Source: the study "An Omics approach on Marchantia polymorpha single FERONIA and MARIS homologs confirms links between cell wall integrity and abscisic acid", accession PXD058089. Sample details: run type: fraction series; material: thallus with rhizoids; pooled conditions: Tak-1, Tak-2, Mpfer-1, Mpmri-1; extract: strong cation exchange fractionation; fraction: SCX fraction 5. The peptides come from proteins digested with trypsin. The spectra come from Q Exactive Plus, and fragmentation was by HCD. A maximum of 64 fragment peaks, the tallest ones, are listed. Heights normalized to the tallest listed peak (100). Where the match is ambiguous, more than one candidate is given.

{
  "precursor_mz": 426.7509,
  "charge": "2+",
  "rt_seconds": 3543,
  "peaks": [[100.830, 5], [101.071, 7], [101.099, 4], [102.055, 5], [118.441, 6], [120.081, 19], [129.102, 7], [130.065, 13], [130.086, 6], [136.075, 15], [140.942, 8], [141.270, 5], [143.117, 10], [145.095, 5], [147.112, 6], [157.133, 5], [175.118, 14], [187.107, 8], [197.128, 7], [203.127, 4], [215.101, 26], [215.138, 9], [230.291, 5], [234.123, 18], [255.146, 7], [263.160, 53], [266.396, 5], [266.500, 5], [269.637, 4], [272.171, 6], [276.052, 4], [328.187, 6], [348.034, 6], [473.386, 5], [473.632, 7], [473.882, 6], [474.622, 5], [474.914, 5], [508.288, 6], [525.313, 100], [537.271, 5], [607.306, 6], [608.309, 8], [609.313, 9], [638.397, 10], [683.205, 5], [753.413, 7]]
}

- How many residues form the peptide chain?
  8 amino acid residues.

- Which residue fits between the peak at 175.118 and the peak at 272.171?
  The match is proline (P): gap 97.053, residue mass 97.053.

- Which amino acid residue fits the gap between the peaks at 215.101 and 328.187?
  It works out to 113.086, which fits leucine or isoleucine (L/I) (residue mass 113.084).

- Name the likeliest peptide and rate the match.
  VDLPGVPR
P(correct): 98%

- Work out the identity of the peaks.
  175.118 (y(1)), 187.107 (a(2)), 197.128 (int. VP), 215.101 (b(2)), 255.146 (y(2)-NH3), 263.160 (y(5)^2), 272.171 (y(2)), 328.187 (b(3)), 508.288 (y(5)-NH3), 525.313 (y(5)), 638.397 (y(6))

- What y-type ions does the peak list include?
  y1, y2, y5 and y6.

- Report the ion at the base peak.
  The peak at m/z 525.313 is assigned to y(5), which represents the last 5 residues (PGVPR), charge 1+.

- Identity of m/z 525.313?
  The peak at m/z 525.313 is y(5): the last 5 residues (PGVPR), charge 1+.